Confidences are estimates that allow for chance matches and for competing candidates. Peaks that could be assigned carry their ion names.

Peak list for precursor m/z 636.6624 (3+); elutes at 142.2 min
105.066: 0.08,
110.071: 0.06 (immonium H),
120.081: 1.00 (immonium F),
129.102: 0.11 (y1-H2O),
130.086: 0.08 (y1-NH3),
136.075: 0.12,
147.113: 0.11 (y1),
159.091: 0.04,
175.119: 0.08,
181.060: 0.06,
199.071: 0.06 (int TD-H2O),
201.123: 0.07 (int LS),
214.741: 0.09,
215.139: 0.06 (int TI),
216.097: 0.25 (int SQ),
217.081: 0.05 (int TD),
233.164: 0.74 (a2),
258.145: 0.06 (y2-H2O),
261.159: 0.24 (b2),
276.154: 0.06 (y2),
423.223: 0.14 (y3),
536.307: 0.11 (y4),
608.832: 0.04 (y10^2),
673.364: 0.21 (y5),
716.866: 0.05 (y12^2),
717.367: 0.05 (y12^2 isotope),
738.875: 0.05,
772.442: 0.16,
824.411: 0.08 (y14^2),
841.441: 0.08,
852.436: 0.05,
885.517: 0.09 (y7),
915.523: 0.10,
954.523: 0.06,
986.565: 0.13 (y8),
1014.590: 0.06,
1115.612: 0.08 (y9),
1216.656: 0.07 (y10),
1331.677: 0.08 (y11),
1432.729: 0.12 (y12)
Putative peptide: FLSQTDTETIVHLFEK (99%)
Intensity explained: 80%; Bonds covered: 12 of 15; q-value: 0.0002; Observed mass: 1906.965 Da

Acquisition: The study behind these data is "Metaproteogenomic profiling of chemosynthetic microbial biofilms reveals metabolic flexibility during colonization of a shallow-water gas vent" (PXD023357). Sample conditions: organism: microbial mat metagenome (Epsilon- and Gammaproteobacteria); material: filamentous microbial biofilm; setting: shallow-water marine gas vent, about 3 m depth; extract: total protein, Laemmli buffer and urea, in-gel trypsin digest; method: label-free nanoLC-MS/MS, C18, Q Exactive HF, data-dependent acquisition. Enzymatic digestion was performed using trypsin.